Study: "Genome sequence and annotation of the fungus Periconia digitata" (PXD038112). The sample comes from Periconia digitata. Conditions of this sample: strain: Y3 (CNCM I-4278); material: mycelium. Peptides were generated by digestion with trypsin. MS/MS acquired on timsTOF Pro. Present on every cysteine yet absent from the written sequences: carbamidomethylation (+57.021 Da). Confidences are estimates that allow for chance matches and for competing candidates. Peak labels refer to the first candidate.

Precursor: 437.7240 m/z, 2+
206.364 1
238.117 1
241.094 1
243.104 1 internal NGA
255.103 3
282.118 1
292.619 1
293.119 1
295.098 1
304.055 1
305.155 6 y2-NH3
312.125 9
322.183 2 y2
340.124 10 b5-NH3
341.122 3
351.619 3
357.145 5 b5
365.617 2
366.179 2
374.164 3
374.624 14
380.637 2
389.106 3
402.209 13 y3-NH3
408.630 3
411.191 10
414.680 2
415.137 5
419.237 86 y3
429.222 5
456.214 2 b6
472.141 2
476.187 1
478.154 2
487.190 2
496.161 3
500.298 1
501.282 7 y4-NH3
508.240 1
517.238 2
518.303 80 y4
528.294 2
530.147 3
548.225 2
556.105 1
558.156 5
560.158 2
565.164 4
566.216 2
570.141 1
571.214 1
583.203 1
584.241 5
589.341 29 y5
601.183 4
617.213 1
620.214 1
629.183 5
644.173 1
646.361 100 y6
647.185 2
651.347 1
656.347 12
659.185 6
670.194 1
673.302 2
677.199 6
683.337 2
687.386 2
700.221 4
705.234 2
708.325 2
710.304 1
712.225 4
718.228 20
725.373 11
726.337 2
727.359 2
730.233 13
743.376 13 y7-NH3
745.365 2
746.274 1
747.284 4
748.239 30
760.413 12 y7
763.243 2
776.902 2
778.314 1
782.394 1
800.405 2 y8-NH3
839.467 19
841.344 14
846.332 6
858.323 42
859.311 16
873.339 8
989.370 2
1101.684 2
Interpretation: GGNGAVPFR (0.99)
Modified residues: none; Monoisotopic mass: 873.4457 Da; Matched intensity: 49%; Bond coverage: 6 of 8; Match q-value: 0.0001; Species: Periconia digitata; Neutral mass: 873.433 Da